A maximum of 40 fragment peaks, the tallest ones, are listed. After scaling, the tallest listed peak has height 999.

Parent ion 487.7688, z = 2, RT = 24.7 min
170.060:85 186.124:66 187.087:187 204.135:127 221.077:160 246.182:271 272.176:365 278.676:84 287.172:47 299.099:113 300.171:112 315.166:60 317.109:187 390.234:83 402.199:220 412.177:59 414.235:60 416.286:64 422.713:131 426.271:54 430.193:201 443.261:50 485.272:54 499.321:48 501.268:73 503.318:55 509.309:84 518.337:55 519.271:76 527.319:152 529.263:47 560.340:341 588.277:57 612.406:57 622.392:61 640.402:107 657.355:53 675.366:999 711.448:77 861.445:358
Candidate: LWDGSGIVK
Est. probability: 0.99
Elemental formula: C45H71N11O13; Bonds covered: 6 of 8; Neutral mass: 973.523 Da; Stretches of unproven order: G6-I7, V8-K9
Peak assignments: y(2) (246.182), a(2) (272.176), b(2) (300.171), int GSGI (315.166), int DGSG (317.109), y(4) (416.286), y(8)-NH3++ (422.713), y(5) (503.318), y(6) (560.340), y(7)-H2O (657.355), y(7) (675.366), y(8) (861.445)

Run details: In terms of species, the sample is from Mustela nigripes. Experimental condition: material: semen (pooled by diet group); method: C18 nanoLC 60 min, Orbitrap Exploris 480, data-dependent acquisition. Cleavage enzyme: trypsin.